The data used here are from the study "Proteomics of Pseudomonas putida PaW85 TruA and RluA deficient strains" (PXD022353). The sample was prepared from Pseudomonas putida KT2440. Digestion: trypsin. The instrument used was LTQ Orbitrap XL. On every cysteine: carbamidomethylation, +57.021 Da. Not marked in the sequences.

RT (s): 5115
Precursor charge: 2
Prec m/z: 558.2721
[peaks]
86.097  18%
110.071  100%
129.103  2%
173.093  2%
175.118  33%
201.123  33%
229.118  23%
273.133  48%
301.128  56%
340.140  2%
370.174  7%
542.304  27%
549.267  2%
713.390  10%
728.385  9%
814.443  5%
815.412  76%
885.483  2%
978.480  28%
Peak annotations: 175.118 [y1 +R], 542.304 [y5], 728.385 [y6 +W], 815.412 [y7 +S], 978.480 [y8 +Y], 301.128 [b2 +HY], 273.133 [a2], 549.267 [precursor-H2O²⁺], 110.071 [imm H]
First choice: HYSWPGNVR
Posterior probability: 0.99
Modified residues: none | Matched intensity: 78% | Backbone bonds with an ion: 5 of 8 | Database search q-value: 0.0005 | Measured neutral mass: 1114.530 Da | Residues whose order the peaks leave open: P5-V8